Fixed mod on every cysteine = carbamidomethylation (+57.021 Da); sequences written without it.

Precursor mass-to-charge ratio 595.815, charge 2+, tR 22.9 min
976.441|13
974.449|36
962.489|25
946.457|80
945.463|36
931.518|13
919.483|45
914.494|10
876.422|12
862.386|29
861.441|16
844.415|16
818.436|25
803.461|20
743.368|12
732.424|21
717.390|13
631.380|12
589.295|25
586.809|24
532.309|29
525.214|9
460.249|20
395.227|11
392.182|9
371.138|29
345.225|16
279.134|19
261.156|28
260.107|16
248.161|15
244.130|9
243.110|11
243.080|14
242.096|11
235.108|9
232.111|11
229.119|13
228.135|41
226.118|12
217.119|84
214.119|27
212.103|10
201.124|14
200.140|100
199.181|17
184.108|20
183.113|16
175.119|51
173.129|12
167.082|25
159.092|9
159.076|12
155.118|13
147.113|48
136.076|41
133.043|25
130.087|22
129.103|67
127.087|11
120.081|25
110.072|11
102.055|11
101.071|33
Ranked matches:
* QMQATVSAINK - confident
Modifications: none; Chemical formula: C49H87N15O17S; Protein match: Ras GTPase-activating-like protein IQGAP1 isoform X1 (LOC116297454, A0A6P8IA18); Neutral mass: 1189.615 Da
Fragment annotation:
  147.113 y1
  261.156 y2
  532.309 y5
  631.380 y6
  732.424 y7
  803.461 y8
  931.518 y9
  260.107 b2
  129.103 y1-H2O
  130.087 y1-NH3
  244.130 y2-NH3
  914.494 y9-NH3
  242.096 b2-H2O
  243.080 b2-NH3
  371.138 b3-NH3
  101.071 a1
  232.111 a2
  586.809 precursor-H2O^2

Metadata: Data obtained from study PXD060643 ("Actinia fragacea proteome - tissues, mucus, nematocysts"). The sample analysed here came from Actinia fragacea. The proteins underwent trypsin digestion. Fragmentation was carried out by HCD, with Q Exactive HF as the instrument.